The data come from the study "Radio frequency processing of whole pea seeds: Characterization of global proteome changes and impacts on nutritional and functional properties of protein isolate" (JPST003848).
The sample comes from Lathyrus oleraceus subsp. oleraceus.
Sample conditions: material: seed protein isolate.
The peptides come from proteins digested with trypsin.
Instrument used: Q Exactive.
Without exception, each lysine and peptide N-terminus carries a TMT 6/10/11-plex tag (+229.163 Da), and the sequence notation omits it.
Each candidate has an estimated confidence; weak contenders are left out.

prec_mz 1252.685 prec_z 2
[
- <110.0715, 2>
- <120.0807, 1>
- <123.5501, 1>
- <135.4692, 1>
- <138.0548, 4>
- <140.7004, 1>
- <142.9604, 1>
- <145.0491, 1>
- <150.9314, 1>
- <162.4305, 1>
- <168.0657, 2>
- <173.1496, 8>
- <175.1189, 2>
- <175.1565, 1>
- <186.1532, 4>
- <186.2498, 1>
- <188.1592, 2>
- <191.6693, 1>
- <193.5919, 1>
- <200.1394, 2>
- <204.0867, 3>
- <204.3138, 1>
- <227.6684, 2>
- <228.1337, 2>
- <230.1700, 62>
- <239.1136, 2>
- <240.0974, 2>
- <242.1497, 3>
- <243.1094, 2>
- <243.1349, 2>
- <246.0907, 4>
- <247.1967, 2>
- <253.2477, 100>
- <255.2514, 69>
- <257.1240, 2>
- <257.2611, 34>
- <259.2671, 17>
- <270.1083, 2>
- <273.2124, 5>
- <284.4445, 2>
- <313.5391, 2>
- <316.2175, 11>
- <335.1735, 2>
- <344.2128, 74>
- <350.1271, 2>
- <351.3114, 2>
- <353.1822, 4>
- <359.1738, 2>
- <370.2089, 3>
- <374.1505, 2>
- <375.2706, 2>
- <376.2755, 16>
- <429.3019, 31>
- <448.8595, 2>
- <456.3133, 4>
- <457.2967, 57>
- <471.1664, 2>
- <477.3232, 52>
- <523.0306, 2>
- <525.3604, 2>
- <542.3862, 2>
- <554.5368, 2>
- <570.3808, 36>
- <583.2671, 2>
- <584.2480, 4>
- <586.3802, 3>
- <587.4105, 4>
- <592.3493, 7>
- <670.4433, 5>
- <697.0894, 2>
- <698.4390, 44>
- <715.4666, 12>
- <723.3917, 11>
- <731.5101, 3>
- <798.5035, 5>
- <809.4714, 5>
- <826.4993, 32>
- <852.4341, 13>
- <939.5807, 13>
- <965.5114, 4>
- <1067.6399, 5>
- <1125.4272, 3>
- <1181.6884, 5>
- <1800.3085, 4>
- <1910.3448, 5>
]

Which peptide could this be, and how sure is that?
1) NILQQLQNMNIIEMDTK, firm, 99%

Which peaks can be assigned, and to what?
376.2755 y1; 477.3232 y2; 592.3493 y3; 723.3917 y4; 852.4341 y5; 965.5114 y6; 344.2128 b1; 457.2967 b2; 570.3808 b3; 698.4390 b4; 826.4993 b5; 939.5807 b6; 1067.6399 b7; 1181.6884 b8; 809.4714 b5-NH3; 316.2175 a1; 429.3019 a2; 542.3862 a3; 670.4433 a4; 798.5035 a5; 200.1394 internal-NI-CO; 228.1337 internal-NI; 242.1497 internal-LQ; 243.1094 internal-QN; 243.1349 internal-IE; 246.0907 internal-NM; 257.1240 internal-QQ; 359.1738 internal-MNI; 370.2089 internal-LQQ; 374.1505 internal-QNM; 230.1700 cleaved tag

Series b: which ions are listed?
b1, b2, b3, b4, b5, b6, b7 and b8.

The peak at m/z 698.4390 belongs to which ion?
m/z 698.4390 is labelled b4, which refers to the first 4 residues (NILQ), charge 1+.

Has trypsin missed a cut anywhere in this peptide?
Zero.